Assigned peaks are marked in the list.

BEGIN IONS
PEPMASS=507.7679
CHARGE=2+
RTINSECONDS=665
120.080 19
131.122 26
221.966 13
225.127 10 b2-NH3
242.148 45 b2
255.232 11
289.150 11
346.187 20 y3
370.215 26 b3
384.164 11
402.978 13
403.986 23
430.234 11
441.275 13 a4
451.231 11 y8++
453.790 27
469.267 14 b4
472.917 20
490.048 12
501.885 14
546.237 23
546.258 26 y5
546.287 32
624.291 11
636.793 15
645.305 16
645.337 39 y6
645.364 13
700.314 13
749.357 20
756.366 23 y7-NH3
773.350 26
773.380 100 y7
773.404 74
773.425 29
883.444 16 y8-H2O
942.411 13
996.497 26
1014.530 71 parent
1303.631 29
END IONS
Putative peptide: LQQVAEGNR [0.99]
Modified residues: none | Molecular formula: C41H71N15O15 | Precursor error: -4.1 ppm | Bond coverage: 5 of 8 | Observed mass: 1013.521 Da | Order taken from the database: A5-E6, G7-R9

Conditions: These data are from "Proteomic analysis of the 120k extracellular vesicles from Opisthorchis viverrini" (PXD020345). Taxonomy: Opisthorchis viverrini. The sample: material: 120k extracellular vesicles from adult worm excretory/secretory products; medium: RPMI 1640 with 1% glucose; extract: intravesicular cargo proteins (sonication release); fraction: gel slice 3. The proteins were cleaved with trypsin. For these measurements the instrument was TripleTOF 6600.